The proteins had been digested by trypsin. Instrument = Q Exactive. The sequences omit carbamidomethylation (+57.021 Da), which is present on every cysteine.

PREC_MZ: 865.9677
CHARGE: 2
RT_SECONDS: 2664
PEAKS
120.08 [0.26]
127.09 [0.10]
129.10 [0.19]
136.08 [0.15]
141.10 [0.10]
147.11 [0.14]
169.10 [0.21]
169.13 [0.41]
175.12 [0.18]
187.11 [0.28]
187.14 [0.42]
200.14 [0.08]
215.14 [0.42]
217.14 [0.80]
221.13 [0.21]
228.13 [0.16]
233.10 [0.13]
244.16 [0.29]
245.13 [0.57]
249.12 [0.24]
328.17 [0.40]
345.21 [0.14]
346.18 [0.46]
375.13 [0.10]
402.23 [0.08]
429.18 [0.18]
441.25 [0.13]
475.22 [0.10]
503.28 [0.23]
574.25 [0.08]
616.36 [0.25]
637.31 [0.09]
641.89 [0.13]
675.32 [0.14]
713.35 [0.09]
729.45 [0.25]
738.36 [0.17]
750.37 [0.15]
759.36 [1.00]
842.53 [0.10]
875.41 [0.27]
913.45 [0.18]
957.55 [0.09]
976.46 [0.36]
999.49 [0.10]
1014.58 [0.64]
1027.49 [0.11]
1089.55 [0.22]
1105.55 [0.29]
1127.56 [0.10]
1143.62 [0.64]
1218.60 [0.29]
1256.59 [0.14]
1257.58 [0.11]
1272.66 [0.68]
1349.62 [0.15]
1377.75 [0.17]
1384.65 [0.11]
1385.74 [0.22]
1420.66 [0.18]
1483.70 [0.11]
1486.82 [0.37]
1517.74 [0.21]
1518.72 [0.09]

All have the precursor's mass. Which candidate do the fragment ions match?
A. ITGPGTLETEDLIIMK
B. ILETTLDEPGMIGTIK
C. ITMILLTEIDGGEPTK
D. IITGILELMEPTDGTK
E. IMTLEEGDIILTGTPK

E = IMTLEEGDIILTGTPK. The b and y ion matches total 3 for A, 1 for B, 7 for C, 1 for D and 15 for E.

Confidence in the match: confident, 99%
Ions assigned: 129.10 [y1-18], 147.11 [y1], 187.14 [internal TL-28], 215.14 [internal TL], 217.14 [a2], 233.10 [internal MT], 244.16 [y2], 245.13 [b2], 328.17 [b3-18], 345.21 [y3], 346.18 [b3], 402.23 [y4], 441.25 [b4-18], 475.22 [internal MTLE], 503.28 [y5], 616.36 [y6], 729.45 [y7], 842.53 [y8], 957.55 [y9], 1014.58 [y10], 1143.62 [y11], 1272.66 [y12], 1385.74 [y13]
Probably mixed in: DVPAMEITHTFWER [z=2] - 175.12 [y1], 637.31 [y4], 875.41 [y6], 976.46 [y7], 1089.55 [y8], 1349.62 [y10], 1420.66 [y11]